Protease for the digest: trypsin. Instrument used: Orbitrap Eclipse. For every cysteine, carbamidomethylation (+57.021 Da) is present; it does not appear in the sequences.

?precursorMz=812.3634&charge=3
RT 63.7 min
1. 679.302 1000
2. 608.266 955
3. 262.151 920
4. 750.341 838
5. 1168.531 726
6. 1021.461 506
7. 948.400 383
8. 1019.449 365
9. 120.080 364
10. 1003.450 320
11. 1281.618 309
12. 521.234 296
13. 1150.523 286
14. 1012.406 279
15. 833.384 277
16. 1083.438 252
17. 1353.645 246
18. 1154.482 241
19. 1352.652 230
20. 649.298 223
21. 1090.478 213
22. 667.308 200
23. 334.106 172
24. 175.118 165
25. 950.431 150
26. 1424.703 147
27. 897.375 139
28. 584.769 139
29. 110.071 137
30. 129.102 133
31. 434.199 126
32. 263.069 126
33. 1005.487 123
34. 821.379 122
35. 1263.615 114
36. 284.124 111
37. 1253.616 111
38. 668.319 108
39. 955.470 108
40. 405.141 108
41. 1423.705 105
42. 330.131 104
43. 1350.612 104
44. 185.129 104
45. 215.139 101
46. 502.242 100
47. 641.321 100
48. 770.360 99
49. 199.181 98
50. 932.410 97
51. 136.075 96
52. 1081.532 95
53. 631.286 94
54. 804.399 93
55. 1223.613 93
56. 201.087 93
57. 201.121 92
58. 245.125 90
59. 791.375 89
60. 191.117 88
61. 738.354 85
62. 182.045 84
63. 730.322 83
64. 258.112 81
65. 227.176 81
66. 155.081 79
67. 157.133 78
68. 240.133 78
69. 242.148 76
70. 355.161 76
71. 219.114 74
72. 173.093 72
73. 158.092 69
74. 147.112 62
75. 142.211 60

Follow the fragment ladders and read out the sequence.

The precursor at m/z 812.3634 with charge 3+ has a neutral mass of 2434.068 Da.

y series (read from the C-terminus; start 19.018, water plus a proton):
y1 175.118: +156.100 = R
y2 262.151: +87.033 = S
y4 434.199: +172.048 = possibly D + G
y5 521.234: +87.035 = S
y6 608.266: +87.032 = S
y7 679.302: +71.036 = A
y8 750.341: +71.039 = A
y9 897.375: +147.034 = M(+15.99)
y10 1012.406: +115.031 = D
y11 1083.438: +71.032 = A
y12 1154.482: +71.044 = A
MH+ exceeds the last y ion by 1280.59, corresponding to a gap (residues unknown)

Starting from a proton (1.007), the b series reads from the N-terminus:
b2 201.087: +200.080 = possibly A + E
b3 330.131: +129.044 = E
b 667.308: +337.177 = a gap (residues unknown)
b 821.379: +154.071 = possibly G + P
b 950.431: +129.052 = E
b 1021.461: +71.030 = A
b 1168.531: +147.070 = F
b 1281.618: +113.087 = L/I
b 1352.652: +71.034 = A
b 1423.705: +71.053 = A

So far the sequence reads <gap 200.080>E<gap 337.177><gap 154.071>EAFLAADM[+15.9949]AASS<gap 172.048>SR, with masses in place of the unread parts. Mass does not tell L from I, so L stands for either.

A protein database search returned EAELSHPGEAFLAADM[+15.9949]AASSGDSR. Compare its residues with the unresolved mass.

Gap 200.080 -> EA (200.080)
Gap 337.177 -> LSH (337.175)
Gap 154.071 -> PG (154.074)
Gap 172.048 -> GD (172.048)
Calculated mass 2434.071 Da; observed 2434.068 Da.

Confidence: 99%
Assigned peaks: 679.302: y7, 608.266: y6, 262.151: y2, 750.341: y8, 1168.531: b11, 1021.461: b10, 948.400: y10-CH4SO, 1019.449: y11-CH4SO, 120.080: F immonium, 1003.450: b10-H2O, 1281.618: b12, 521.234: y5, 1150.523: b11-H2O, 1012.406: y10, 1083.438: y11, 1353.645: b13 isotope, 1154.482: y12, 1352.652: b13, 649.298: b6-H2O, 1090.478: y12-CH4SO, 667.308: b6, 334.106: internal-ADM[+15.9949], 175.118: y1, 950.431: b9, 1424.703: b14 isotope, 897.375: y9, 584.769: b11 2+, 110.071: H immonium, 434.199: y4, 263.069: internal-DM[+15.9949], 821.379: b8, 1263.615: b12-H2O, 284.124: internal-PGE, 1253.616: a12, 1423.705: b14, 330.131: b3, 185.129: internal-LA, 932.410: b9-H2O, 201.087: b2, 245.125: y2-NH3, 191.117: internal-AF-CO, 258.112: internal-GEA, 155.081: internal-PG, 157.133: internal-LA-CO, 355.161: internal-PGEA, 219.114: internal-AF, 173.093: a2, 158.092: y1-NH3